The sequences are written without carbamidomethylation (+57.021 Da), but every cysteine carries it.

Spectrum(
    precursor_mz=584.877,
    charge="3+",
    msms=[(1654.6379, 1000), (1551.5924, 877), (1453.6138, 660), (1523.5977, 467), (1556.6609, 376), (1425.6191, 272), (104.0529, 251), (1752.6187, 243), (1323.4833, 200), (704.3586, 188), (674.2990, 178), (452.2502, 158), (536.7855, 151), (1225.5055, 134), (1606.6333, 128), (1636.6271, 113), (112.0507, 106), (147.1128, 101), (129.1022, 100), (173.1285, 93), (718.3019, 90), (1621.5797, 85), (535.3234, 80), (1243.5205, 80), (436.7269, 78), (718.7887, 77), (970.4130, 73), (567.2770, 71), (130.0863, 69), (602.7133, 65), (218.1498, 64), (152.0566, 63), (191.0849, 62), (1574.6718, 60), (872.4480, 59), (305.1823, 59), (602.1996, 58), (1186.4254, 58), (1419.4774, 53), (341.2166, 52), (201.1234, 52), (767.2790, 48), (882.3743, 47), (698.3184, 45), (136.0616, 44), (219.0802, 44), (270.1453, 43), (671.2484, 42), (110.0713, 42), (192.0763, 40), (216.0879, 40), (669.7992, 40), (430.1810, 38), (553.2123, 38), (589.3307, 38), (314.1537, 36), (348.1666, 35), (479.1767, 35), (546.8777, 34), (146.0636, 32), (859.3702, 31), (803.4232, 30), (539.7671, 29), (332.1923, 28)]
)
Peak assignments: y1 at 147.1128 | y2 at 218.1498 | y3 at 305.1823 | y4 at 452.2502 | y5 at 567.2770 | y6 at 698.3184 | y13 at 1621.5797 | b2 at 219.0802 | y1-H2O at 129.1022 | y1-NH3 at 130.0863 | y2-NH3 at 201.1234 | y8-H3PO4 at 882.3743 | y10-H3PO4 at 1186.4254 | y11-H3PO4 at 1323.4833 | y12-H3PO4 2+ at 718.7887 | y13-H3PO4 at 1523.5977 | b3-H2O at 314.1537 | b10-H3PO4 2+ at 602.1996 | a2 at 191.0849 | parent at 1752.6187 | M immonium at 104.0529 | H immonium at 110.0713
Candidate sequences:
#1 MSLHS(+79.97)HDS(+79.97)MDFSAK (confidence 0.75)
#2 MS(+79.97)LHSHDS(+79.97)MDFSAK (confidence 0.20)
The peaks do not settle the modification site.
Neutral mass: 1751.609 Da

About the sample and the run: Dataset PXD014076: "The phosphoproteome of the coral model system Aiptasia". The material is from Exaiptasia diaphana. Experimental condition: material: whole anemones; extract: TiO2 phosphopeptide enrichment after high pH fractionation. Proteolytic enzyme: trypsin. The peak lists were processed by MaxQuant, which moves fragments of known charge to their 1+ m/z.